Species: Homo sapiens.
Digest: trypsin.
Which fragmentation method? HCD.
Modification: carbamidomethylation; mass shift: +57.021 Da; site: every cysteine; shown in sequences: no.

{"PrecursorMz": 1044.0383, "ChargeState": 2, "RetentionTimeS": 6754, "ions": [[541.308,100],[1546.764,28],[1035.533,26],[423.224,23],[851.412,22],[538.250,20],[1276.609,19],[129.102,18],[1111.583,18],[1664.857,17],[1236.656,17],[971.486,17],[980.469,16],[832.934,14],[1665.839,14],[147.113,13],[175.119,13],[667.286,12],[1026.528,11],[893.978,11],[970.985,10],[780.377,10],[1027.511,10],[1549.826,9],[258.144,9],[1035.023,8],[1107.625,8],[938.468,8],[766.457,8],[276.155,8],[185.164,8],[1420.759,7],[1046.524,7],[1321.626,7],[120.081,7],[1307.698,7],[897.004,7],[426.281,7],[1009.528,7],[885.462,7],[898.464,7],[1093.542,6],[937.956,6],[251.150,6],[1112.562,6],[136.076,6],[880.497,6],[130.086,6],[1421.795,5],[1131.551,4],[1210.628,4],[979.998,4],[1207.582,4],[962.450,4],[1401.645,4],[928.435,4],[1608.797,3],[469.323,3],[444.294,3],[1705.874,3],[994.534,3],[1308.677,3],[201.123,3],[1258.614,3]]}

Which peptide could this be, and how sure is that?
LVGRDPKNNLEALEDFEK
Assignment confidence: 99%
Could also be: none in contention

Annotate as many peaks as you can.
* 120.081 = immonium F
* 129.102 = y1-H2O
* 130.086 = y1-NH3
* 147.113 = y1
* 185.164 = a2
* 258.144 = y2-H2O
* 276.155 = y2
* 423.224 = y3
* 426.281 = b4
* 538.250 = y4
* 541.308 = b5
* 667.286 = y5
* 766.457 = b7
* 780.377 = y6
* 832.934 = b15++
* 851.412 = y7
* 880.497 = b8
* 937.956 = y16++
* 962.450 = y8-H2O
* 970.985 = b17++
* 971.486 = b17++ isotope
* 994.534 = b9
* 1035.023 = precursor-H2O++
* 1035.533 = precursor-NH3++
* 1093.542 = y9
* 1107.625 = b10
* 1207.582 = y10
* 1236.656 = b11
* 1307.698 = b12
* 1321.626 = y11
* 1546.764 = y13
* 1549.826 = b14
* 1664.857 = b15

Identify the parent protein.
Lipocalin-1 (LCN1, P31025), residues 133 to 150.